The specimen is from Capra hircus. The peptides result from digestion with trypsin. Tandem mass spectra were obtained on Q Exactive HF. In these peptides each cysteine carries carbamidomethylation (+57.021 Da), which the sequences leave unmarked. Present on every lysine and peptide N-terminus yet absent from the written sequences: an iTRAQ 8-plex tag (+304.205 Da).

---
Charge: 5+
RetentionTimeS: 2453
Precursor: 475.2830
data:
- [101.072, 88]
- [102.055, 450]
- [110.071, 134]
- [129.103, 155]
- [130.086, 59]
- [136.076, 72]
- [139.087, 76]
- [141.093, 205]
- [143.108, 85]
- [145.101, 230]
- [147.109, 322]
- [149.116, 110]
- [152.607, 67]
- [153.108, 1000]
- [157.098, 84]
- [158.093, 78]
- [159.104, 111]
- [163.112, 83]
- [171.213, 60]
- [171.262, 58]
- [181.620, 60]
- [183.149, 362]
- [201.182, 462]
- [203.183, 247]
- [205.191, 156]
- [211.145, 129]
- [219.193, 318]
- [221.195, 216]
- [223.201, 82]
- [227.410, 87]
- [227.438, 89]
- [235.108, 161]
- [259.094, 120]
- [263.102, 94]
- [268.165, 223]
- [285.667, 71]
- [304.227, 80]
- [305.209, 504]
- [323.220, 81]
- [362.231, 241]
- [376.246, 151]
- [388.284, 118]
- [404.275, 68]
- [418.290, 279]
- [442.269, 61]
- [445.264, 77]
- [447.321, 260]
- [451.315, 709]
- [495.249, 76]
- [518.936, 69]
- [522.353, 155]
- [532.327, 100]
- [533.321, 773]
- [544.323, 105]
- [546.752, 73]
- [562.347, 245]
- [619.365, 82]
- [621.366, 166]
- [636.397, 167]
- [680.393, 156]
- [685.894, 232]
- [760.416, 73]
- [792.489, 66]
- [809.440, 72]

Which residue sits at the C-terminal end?
The residue is lysine (K).

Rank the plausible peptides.
IDFEKEPLGVNAK [99%]

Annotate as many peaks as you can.
| m/z | ion |
|---|---|
| 451.315 | y1 |
| 522.353 | y2 |
| 636.397 | y3 |
| 792.489 | y5 |
| 418.290 | b1 |
| 533.321 | b2 |
| 680.393 | b3 |
| 809.440 | b4 |
| 621.366 | b5++ |
| 685.894 | b6++ |
| 619.365 | y3-NH3 |
| 268.165 | PLG internal |
| 102.055 | E immonium |

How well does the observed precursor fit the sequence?
Calculated m/z 475.2849 implies an error of -3.9 ppm.

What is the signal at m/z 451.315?
m/z 451.315, ion y1, the last residue (K), charge 1+.